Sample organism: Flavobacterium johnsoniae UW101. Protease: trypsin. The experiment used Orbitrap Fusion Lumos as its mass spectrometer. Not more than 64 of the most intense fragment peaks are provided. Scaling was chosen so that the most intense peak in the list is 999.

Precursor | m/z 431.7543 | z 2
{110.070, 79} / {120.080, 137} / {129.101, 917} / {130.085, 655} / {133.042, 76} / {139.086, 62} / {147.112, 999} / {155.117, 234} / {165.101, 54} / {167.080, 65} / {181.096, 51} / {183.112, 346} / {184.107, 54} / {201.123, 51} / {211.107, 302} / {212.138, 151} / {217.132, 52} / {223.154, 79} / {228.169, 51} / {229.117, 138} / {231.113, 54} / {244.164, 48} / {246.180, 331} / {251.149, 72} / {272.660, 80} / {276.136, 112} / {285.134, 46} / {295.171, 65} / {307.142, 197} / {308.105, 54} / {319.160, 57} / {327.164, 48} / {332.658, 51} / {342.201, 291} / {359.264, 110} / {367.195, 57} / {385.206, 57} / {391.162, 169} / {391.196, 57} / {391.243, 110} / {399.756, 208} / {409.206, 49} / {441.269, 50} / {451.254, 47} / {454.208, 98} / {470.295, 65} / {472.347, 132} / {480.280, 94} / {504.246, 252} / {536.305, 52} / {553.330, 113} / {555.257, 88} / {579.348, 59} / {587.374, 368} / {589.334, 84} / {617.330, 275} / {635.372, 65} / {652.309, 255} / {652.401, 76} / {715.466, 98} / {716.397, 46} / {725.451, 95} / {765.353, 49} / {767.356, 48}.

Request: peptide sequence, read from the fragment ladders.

With m/z 431.7543 and charge 2+, the precursor has a neutral mass of 861.494 Da.

y ladder as read from the C-terminus, with water plus a proton (19.018) as the base:
y1 147.112: +128.094 = K
y2 246.180: +99.068 = V
y3 359.264: +113.084 = L/I
y4 472.347: +113.083 = L/I
y5 587.374: +115.027 = D
y6 715.466: +128.092 = K
From: last y ion; to: whole peptide (MH+); difference: 147.04 = M(+15.99)

Beginning at a proton (1.007), read the b ions from the N-terminus:
b2 276.136: +275.129 = a mass that would fit F + Q, or K + M(+15.99)
b3 391.162: +115.026 = D
b4 504.246: +113.084 = L/I
b5 617.330: +113.084 = L/I
b6 716.397: +99.067 = V
The whole peptide (MH+ - H2O) lies 128.09 above the last b ion, matching K

Sequence matched: M[+15.9949]KDLLVK (theoretical mass 861.499 Da). Caveat: nothing in these steps tells L from I.

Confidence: confident, 99%
Identified fragments:
y1	147.11
y2	246.18
y3	359.26
y4	472.35
y5	587.37
y6	715.47
b2	276.14
b3	391.16
b4	504.25
b5	617.33
b6	716.40
y1-H2O	129.10
y1-NH3	130.09
y2-H2O	228.17
b2-CH4SO	212.14
b3-CH4SO	327.16
b5-CH4SO	553.33
b6-CH4SO	652.40
a5	589.33
precursor-CH4SO(2+)	399.76
internal-DLL	342.20
internal-DLLV	441.27
internal-KDLL	470.30